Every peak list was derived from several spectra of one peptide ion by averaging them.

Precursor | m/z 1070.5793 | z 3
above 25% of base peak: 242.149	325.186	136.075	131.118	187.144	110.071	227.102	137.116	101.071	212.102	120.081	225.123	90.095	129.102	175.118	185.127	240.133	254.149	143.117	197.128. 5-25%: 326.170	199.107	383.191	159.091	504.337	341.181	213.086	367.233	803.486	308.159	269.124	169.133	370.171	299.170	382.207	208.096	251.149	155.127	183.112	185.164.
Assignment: LQTLGLTQGTVVTISAEGEDEQK[+8.0142]AVEHLVK[+8.0142]
Assignment confidence: low, 60%
Other contenders: another sequence or form (low, 40%)
Ions assigned: 101.071 [immonium Q] | 110.071 [immonium H] | 137.116 [y1-H2O] | 155.127 [y1] | 225.123 [b2-NH3] | 242.149 [b2] | 325.186 [b3-H2O] | 326.170 [b3-NH3] | 504.337 [y4] | 803.486 [y7]

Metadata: The biological source of the sample is Escherichia coli. Tandem mass spectra were obtained by HCD.